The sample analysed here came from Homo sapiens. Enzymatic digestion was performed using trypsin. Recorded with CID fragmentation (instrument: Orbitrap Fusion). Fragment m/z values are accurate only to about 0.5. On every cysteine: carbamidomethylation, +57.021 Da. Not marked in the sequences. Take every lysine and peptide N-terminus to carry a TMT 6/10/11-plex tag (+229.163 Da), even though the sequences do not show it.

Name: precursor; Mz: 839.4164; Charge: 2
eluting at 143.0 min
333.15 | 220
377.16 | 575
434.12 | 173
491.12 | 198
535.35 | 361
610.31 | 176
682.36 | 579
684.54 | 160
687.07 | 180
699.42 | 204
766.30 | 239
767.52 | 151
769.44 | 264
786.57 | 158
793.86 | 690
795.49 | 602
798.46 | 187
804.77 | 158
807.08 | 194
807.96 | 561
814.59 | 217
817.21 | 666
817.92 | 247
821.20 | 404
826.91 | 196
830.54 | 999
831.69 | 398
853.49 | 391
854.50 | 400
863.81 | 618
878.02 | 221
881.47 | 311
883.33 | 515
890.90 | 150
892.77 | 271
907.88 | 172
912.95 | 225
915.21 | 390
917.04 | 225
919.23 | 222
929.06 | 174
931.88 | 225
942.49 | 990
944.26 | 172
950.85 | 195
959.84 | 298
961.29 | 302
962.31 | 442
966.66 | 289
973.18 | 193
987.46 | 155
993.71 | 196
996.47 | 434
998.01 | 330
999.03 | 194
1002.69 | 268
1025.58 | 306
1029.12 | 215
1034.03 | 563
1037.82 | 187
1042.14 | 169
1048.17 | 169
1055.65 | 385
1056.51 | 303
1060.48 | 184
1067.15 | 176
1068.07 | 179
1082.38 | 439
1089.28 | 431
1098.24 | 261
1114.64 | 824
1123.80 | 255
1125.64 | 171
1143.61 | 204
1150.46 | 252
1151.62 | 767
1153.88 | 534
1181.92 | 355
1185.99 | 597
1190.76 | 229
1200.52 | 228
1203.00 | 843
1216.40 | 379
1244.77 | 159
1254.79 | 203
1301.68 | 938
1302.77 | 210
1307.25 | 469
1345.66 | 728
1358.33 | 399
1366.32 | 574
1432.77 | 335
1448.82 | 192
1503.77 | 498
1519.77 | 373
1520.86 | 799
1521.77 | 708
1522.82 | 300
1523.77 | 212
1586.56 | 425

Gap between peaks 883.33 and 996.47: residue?
The spacing of 113.14 matches leucine or isoleucine (L/I), whose residue mass is 113.08.

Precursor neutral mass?
M = (m/z − 1.00728) × 2 = 1676.818 Da.

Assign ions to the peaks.
y3 333.15, y7 883.33, y8 996.47, y9 1143.61, y11 1301.68, b1 377.16, b2 434.12, b3 535.35, b4 682.36, b5 795.49, b6 942.49, b9 1345.66, b10 1432.77, b11 1503.77, p-H2O 2+ 830.54, y11 isotope 1302.77

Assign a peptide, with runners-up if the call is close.
FGTFLFNCESAR
Reliability: 99%

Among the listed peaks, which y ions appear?
y3, y7, y8, y9 and y11.

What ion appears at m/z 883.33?
The m/z 883.33 peak is y7, meaning the last 7 residues (FNCESAR), charge 1+.

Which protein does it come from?
Myotubularin (MTM1, Q13496), residues 475 to 486.